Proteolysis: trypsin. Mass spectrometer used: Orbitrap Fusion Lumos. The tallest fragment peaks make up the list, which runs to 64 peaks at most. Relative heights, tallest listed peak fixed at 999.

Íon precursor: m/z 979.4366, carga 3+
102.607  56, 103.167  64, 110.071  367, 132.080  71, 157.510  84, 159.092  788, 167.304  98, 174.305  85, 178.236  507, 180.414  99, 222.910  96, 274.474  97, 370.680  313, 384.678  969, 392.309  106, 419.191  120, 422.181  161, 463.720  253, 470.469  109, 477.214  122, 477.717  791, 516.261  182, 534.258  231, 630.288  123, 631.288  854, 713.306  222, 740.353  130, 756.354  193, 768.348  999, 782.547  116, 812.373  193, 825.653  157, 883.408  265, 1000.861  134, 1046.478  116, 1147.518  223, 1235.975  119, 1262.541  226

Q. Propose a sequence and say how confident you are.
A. [TMT6plex]-GNDDHWIIDTDYDTYAVQYSC[Carbamidomethyl]R
Certainty: 0.99

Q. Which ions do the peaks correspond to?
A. immonium H 110.071; immonium W 159.092; b5 2+ 384.678; y3 422.181; b6 2+ 477.717; b3 516.261; b7 2+ 534.258; b4 631.288; y5 713.306; a5 740.353; b11 2+ 756.354; b5 768.348; y6 812.373; y7 883.408; y8 1046.478; y9 1147.518; y10 1262.541